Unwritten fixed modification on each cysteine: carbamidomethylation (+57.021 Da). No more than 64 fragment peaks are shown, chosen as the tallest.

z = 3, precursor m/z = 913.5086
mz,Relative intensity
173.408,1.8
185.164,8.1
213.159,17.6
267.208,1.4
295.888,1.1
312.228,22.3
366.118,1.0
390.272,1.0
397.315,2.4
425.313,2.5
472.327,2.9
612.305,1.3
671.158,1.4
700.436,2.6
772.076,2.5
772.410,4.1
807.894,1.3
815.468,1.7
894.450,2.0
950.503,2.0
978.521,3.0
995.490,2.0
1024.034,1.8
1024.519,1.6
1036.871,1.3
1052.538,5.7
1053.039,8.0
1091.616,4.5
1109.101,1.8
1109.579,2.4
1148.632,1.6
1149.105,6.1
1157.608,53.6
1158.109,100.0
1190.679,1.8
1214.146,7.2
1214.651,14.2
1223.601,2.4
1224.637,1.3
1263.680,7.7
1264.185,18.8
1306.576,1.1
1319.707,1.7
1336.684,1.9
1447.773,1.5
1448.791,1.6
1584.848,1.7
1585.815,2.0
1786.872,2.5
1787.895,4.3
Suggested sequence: VIVIPIGFISDHQEVLYDLDILAR
Chance of being right: 0.99
Calculated mass: 2737.5055 Da
Mass error: -0.5 ppm
Explained intensity: 88%
Backbone bonds with an ion: 17 of 23
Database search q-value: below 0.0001
From protein: Coproporphyrin III ferrochelatase (hemH, A0A0D8FWQ5)
Protein positions: 248-271
Protein's organism: Ferrimicrobium acidiphilum
Neutral mass: 2737.504 Da
Order not fixed by the main ion series: V1-I2, S10-D11, L19-D20, I21-R24
Assignments: 472.33 is y4+ | 700.44 is y6+ +LD | 815.47 is y7+ +D | 978.52 is y8+ +Y | 1091.62 is y9+ +L | 1190.68 is y10+ +V | 1319.71 is y11+ +E | 1447.77 is y12+ +Q | 1584.85 is y13+ +H | 1786.87 is y15+ +SD | 950.50 is y16++ +I | 1024.03 is y17++ +F | 1052.54 is y18++ +G | 1109.10 is y19++ +I | 1157.61 is y20++ +P | 1214.15 is y21++ +I | 1263.68 is y22++ +V | 213.16 is b2+ +VI | 312.23 is b3+ +V | 425.31 is b4+ +I | 1149.11 is y20-NH3++ | 185.16 is a2+ | 397.32 is a4+ | 1053.04 is y18++ iso1 | 1158.11 is y20++ iso1 | 1214.65 is y21++ iso1 | 1264.19 is y22++ iso1

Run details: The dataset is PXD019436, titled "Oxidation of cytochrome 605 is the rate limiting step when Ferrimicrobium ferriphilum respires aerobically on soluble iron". The biological material was derived from Ferrimicrobium acidiphilum DSM 19497. Proteins were subjected to digestion with trypsin. Acquired on Orbitrap Fusion with HCD.